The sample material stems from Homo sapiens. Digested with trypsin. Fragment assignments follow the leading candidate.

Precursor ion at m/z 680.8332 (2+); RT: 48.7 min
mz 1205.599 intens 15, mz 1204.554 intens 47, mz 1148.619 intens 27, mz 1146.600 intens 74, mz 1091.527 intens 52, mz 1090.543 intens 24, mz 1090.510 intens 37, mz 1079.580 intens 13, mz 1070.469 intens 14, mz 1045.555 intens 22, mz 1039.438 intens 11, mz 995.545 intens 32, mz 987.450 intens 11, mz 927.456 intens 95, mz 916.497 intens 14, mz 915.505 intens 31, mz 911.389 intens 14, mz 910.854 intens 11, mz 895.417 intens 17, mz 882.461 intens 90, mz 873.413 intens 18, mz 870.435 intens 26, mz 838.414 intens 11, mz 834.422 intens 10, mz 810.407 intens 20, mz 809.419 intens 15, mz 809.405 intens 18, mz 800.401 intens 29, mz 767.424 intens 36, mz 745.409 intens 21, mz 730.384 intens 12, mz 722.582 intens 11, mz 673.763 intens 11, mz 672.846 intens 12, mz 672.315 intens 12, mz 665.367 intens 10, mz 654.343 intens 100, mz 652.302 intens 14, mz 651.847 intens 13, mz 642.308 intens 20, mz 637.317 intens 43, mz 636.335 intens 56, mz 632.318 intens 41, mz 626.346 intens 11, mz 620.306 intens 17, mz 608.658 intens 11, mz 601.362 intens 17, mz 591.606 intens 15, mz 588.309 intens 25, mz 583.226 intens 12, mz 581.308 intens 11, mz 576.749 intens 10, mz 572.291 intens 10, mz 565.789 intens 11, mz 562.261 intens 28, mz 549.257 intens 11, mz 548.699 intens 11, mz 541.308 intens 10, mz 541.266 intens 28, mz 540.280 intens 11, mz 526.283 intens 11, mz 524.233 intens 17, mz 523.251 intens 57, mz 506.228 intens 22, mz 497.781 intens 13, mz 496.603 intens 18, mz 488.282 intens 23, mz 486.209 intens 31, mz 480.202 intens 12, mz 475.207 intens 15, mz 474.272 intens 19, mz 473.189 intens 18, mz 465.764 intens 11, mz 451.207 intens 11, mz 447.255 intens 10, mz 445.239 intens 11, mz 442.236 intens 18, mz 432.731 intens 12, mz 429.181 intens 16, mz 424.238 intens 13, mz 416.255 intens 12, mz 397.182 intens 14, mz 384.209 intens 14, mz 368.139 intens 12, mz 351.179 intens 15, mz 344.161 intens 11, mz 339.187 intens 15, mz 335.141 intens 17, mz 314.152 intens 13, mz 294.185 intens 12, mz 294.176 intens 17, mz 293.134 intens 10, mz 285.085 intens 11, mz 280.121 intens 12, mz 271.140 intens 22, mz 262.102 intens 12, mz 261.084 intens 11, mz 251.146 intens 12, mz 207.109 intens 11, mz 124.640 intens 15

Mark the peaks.
523.25  y4
636.34  y5
870.44  y7
927.46  y8
1090.51  y9
1204.55  y10
271.14  b2
562.26  b5
838.41  b7
506.23  y4-NH3
672.32  prec-NH3^2

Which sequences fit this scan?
{"(+57.02)-VNYGAYINDFK": "85%"}

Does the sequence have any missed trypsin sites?
None present.

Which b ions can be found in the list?
b2, b5 and b7.